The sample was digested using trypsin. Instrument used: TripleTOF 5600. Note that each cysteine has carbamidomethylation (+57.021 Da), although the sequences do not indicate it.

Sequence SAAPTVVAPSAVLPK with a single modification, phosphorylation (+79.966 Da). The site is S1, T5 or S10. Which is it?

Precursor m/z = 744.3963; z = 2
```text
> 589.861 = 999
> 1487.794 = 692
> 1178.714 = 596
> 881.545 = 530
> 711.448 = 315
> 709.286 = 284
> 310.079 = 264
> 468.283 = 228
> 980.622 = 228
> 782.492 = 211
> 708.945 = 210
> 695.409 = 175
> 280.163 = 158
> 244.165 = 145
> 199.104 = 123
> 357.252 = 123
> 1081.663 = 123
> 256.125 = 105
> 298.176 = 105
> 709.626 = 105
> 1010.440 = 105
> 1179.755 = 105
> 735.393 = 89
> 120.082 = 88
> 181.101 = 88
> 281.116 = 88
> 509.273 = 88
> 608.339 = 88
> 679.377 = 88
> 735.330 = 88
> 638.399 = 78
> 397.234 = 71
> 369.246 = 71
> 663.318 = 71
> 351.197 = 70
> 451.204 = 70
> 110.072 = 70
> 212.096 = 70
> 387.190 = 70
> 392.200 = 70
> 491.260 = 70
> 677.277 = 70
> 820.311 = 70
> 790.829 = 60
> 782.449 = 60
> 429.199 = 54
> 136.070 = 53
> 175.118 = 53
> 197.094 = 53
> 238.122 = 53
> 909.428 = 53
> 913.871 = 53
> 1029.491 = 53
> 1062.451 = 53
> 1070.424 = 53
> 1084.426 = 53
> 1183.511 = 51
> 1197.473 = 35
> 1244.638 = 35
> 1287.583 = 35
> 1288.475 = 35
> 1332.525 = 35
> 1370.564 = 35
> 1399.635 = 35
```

Site assignment: S1 (S(ph)AAPTVVAPSAVLPK). A modification at S1 accounts for b3 at 310.079, y12++ at 589.861 and y12 at 1178.714, whereas one at T5 does not. Modification at S1 explains y12++ at 589.861, y9 at 881.545 and y12 at 1178.714; modification at S10 does not.

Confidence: 99%
Fragment ions:
mz,ion
589.861,y12++
1487.794,precursor
1178.714,y12
881.545,y9
711.448,y7
310.079,b3
468.283,PTVVA internal
980.622,y10
782.492,y8
695.409,precursor-H3PO4++
244.165,y2
357.252,y3
1081.663,y11
298.176,PTV internal
735.393,precursor-H2O++
509.273,b6-H3PO4
608.339,b7-H3PO4
679.377,b8-H3PO4
1244.638,b13